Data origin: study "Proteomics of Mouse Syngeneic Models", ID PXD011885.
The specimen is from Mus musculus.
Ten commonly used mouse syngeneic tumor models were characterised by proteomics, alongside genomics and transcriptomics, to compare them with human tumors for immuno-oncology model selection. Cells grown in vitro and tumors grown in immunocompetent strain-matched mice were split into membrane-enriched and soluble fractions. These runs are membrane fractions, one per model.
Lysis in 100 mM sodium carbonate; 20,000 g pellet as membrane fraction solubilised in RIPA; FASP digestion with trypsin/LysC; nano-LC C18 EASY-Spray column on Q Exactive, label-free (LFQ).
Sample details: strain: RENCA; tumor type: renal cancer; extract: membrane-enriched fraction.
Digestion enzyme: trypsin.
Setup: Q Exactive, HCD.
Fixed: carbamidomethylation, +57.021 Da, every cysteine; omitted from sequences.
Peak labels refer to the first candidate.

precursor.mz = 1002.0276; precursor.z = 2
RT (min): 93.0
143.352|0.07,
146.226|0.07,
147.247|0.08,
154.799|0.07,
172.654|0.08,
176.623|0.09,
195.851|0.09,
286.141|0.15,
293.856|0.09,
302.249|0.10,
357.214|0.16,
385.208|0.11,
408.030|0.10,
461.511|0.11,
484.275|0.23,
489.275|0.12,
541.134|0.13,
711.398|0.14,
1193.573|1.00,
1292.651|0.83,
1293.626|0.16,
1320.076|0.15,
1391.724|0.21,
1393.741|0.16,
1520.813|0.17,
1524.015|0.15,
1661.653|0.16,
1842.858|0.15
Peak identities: 1193.57 = y10; 1292.65 = y11; 1391.72 = y12; 286.14 = b3; 385.21 = b4; 484.28 = b5; 711.40 = b7; 357.21 = a4
Possible sequences:
1. LGDVVQVVGTYNQCPVVR (fairly high, 90%)
Modified residues: only the fixed ones
Formula: C87H143N25O27S
Precursor error: +5.0 ppm
Bond coverage: 6 of 17
Protein match: GH3 domain-containing protein (Ghdc, Q99J23)
Residues: 365-382